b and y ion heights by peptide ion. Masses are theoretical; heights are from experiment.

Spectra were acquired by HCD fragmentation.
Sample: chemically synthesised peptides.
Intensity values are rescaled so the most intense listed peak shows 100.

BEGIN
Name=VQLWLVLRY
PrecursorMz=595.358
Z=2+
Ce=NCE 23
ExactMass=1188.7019
idx|MZ|int|Annotation
1|182.081|11|y_1
2|228.134|76|b_2
3|338.182|8|y_2
4|341.218|36|b_3
5|451.266|12|y_3
6|504.821|28|b_8++
7|527.298|13|b_4
8|545.824|9|y_8++
9|550.335|22|y_4
10|640.382|9|b_5
11|663.419|32|y_5
12|739.450|5|b_6
13|849.498|60|y_6
14|852.534|4|b_7
15|962.582|100|y_7
16|1090.641|3|y_8
END

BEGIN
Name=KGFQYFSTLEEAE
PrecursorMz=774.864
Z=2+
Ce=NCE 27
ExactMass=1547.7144
idx|MZ|int|Annotation
1|148.060|67|y_1
2|186.124|1|b_2
3|219.098|100|y_2
4|333.192|3|b_3
5|348.140|17|y_3
6|386.195|2|b_6++
7|461.251|10|b_4
8|477.183|10|y_4
9|480.235|3|b_8++
10|536.777|16|b_9++
11|590.267|5|y_5
12|601.298|39|b_10++
13|624.314|20|b_5
14|665.819|26|b_11++
15|691.314|2|y_6
16|701.338|9|b_12++
17|771.382|36|b_6
18|778.346|4|y_7
19|858.414|15|b_7
20|925.415|2|y_8
21|959.462|46|b_8
22|1072.546|64|b_9
23|1088.478|1|y_9
24|1201.589|52|b_10
25|1330.631|31|b_11
26|1401.668|4|b_12
END

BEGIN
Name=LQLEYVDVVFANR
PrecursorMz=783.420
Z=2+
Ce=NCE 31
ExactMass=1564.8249
idx|MZ|int|Annotation
1|175.119|19|y_1
2|242.150|100|b_2
3|355.234|12|b_3
4|360.199|12|y_3
5|484.277|8|b_4
6|507.267|22|y_4
7|606.336|23|y_5
8|647.340|3|b_5
9|705.404|34|y_6
10|820.431|62|y_7
11|919.500|41|y_8
12|1082.563|68|y_9
13|1211.605|49|y_10
14|1324.690|75|y_11
END

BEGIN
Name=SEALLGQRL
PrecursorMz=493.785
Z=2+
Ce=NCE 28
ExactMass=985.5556
idx|MZ|int|Annotation
1|217.082|56|b_2
2|288.119|76|b_3
3|293.687|3|y_5++
4|350.229|1|y_6++
5|401.203|25|b_4
6|416.262|6|y_3
7|473.283|100|y_4
8|514.287|4|b_5
9|586.367|93|y_5
10|699.451|38|y_6
11|770.488|66|y_7
END

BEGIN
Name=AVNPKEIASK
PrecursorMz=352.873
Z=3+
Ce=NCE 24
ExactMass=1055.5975
idx|MZ|int|Annotation
1|147.113|5|y_1
2|171.113|16|b_2
3|234.145|7|y_2
4|285.156|2|b_3
5|305.182|8|y_3
6|338.205|6|y_6++
7|386.732|57|y_7++
8|418.266|5|y_4
9|443.753|100|y_8++
10|493.287|35|y_9++
11|547.309|12|y_5
12|639.346|4|b_6
13|675.404|8|y_6
14|772.456|17|y_7
END

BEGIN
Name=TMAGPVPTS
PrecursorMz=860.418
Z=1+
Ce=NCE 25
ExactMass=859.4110
idx|MZ|int|Annotation
1|233.095|2|b_2
2|304.150|73|y_3
3|361.154|6|b_4
4|458.207|4|b_5
5|500.271|16|y_5
6|557.275|100|b_6
7|628.330|29|y_7
8|654.328|4|b_7
9|755.376|12|b_8
10|759.371|1|y_8
END

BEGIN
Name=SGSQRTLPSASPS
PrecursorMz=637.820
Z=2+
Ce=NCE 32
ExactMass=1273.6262
idx|MZ|int|Annotation
1|203.103|100|y_2
2|290.135|15|y_3
3|414.222|2|b_8++
4|457.738|3|b_9++
5|493.257|3|b_10++
6|516.253|2|b_5
7|536.773|3|b_11++
8|545.257|10|y_6
9|585.299|2|b_12++
10|617.300|4|b_6
11|730.384|24|b_7
12|827.437|2|b_8
13|914.469|5|b_9
14|985.506|15|b_10
15|1072.538|51|b_11
END

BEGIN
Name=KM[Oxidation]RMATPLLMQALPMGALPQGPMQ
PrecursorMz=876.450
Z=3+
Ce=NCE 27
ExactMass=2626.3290
idx|MZ|int|Annotation
1|147.076|61|y_1
2|375.170|25|y_3
3|432.191|31|y_4
4|473.254|8|b_8++
5|529.796|22|b_9++
6|595.316|8|b_10++
7|657.302|100|y_6
8|659.346|14|b_11++
9|694.864|36|b_12++
10|735.364|11|b_6
11|751.406|56|b_13++
12|770.387|8|y_7
13|929.482|39|b_17++
14|986.024|97|b_18++
15|1058.585|8|b_9
16|1098.580|28|b_20++
17|1126.538|39|y_11
18|1127.091|39|b_21++
19|1239.622|11|y_12
20|1241.137|14|b_23++
21|1501.805|19|b_13
END

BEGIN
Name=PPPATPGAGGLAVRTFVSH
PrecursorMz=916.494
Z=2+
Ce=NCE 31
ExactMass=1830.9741
idx|MZ|int|Annotation
1|156.077|8|y_1
2|195.113|9|b_2
3|243.109|6|y_2
4|363.203|5|b_4
5|464.250|10|b_5
6|684.873|10|y_14++
7|735.397|4|y_15++
8|746.383|2|b_9
9|770.915|2|y_16++
10|795.444|1|b_17++
11|819.442|21|y_17++
12|838.960|3|b_18++
13|845.463|1|y_7
14|867.968|84|y_18++
15|916.489|100|b_11
16|1086.594|2|b_13
17|1143.627|4|y_11
18|1214.664|2|y_12
19|1271.686|2|y_13
20|1368.738|27|y_14
21|1469.786|3|y_15
22|1540.823|2|y_16
23|1637.876|10|y_17
END

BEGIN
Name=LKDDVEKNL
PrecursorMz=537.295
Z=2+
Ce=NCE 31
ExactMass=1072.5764
idx|MZ|int|Annotation
1|132.102|9|y_1
2|242.186|36|b_2
3|246.145|25|y_2
4|357.213|26|b_3
5|374.240|41|y_3
6|414.727|4|b_7++
7|471.748|25|b_8++
8|472.240|69|b_4
9|480.753|100|y_8++
10|503.282|19|y_4
11|571.309|15|b_5
12|602.351|7|y_5
13|700.351|27|b_6
14|717.378|20|y_6
15|828.446|31|b_7
16|832.405|91|y_7
17|942.489|8|b_8
18|960.500|32|y_8
END